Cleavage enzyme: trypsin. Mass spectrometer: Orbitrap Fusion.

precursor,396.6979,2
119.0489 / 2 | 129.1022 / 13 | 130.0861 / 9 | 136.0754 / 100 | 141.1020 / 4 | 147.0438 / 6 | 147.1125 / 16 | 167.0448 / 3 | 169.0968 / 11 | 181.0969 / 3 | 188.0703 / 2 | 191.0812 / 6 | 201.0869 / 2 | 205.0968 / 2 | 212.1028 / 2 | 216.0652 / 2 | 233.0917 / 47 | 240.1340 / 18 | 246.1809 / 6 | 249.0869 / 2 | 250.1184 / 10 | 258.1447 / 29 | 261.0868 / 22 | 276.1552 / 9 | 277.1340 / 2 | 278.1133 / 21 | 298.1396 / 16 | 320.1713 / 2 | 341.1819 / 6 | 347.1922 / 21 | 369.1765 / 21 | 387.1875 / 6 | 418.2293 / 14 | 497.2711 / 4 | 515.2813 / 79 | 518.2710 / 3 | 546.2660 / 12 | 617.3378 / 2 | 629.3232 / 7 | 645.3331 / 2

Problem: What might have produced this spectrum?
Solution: YNPAAEK
Confidence: almost certain
Runners-up: n/a

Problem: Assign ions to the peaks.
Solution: 129.1022 -> y1-H2O, 130.0861 -> y1-NH3, 136.0754 -> imm(Y), 141.1020 -> int(PA-CO), 147.1125 -> y1, 169.0968 -> int(PA), 201.0869 -> int(AE), 212.1028 -> int(NP), 240.1340 -> int(PAA), 250.1184 -> a2, 258.1447 -> y5²⁺, 261.0868 -> b2-NH3, 276.1552 -> y2, 278.1133 -> b2, 347.1922 -> y3, 369.1765 -> int(PAAE), 418.2293 -> y4, 497.2711 -> y5-H2O, 515.2813 -> y5, 629.3232 -> y6